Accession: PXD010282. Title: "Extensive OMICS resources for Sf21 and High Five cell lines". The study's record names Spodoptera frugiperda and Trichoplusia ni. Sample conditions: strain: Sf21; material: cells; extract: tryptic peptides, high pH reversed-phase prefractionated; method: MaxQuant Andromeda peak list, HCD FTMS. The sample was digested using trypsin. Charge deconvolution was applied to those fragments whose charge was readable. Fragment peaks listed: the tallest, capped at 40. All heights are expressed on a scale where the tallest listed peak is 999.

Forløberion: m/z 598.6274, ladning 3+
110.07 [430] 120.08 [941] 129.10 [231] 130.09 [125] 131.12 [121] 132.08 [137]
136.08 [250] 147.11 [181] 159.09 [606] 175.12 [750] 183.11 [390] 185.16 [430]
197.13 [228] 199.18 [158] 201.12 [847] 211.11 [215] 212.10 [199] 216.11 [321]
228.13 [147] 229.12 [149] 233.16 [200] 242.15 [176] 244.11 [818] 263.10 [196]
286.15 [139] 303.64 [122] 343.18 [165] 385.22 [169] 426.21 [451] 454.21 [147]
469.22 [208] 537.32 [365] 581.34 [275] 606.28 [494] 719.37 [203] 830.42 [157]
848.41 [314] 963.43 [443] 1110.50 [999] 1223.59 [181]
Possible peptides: {"EVGWVIFDEIHYMR": "very strong, 99%"}
Elemental formula: C84H120N20O22S | Precursor error: -0.2 ppm | Share of listed intensity explained: 67% | Bond coverage: 9 of 13 | From protein: Exosome RNA helicase MTR4 (LOC126911517, A0A2H1V9T2) | Organism: Spodoptera frugiperda | Measured neutral mass: 1792.860 Da | Order not shown by the fragments: E1-V2, G3-V5, Y12-M13
Peaks accounted for: Imm-H 110.07 | Imm-F 120.08 | Imm-Y 136.08 | Imm-W 159.09 | y1 175.12 | a2 201.12 | b2-H2O 211.11 | int GW-CO 216.11 | b2 229.12 | int GW 244.11 | int FD 263.10 | y4^2+ 303.64 | int VGW 343.18 | b4-H2O 454.21 | y3 469.22 | y4 606.28 | y5 719.37 | y6 848.41 | y7 963.43 | y8 1110.50 | y9 1223.59